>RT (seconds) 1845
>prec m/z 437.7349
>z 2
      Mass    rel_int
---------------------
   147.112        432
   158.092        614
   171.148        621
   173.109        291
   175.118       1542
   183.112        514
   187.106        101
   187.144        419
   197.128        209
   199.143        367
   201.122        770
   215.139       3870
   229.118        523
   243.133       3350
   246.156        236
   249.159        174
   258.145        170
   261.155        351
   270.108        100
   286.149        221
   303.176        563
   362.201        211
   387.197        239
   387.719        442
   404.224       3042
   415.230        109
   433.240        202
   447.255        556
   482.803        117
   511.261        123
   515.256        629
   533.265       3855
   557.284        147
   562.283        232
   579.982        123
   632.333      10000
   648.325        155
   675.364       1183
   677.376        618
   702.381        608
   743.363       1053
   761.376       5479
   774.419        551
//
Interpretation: IEVETGAR
Reliability: 99%
Molecular formula: C36H63N11O14 | Calculated monoisotopic mass: 873.4556 Da | Matched intensity: 80% | Bond coverage: 7 of 7 | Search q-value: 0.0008 | Stretches of unproven order: none
Identified fragments: 175.118: y1, 246.156: y2, 303.176: y3, 404.224: y4, 533.265: y5, 632.333: y6, 761.376: y7, 243.133: b2, 158.092: y1-NH3, 286.149: y3-NH3, 387.197: y4-NH3, 515.256: y5-H2O, 743.363: y7-H2O, 215.139: a2, 201.122: int. EV-CO, 229.118: int. EV

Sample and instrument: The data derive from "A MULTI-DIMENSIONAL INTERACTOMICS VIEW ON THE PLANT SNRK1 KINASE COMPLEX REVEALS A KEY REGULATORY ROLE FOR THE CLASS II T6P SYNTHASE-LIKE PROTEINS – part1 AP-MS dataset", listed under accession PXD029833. Sample origin: Arabidopsis thaliana. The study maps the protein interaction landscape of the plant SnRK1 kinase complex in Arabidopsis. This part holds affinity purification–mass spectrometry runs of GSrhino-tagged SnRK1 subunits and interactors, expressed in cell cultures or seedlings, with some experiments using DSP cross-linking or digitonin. Enzyme: trypsin.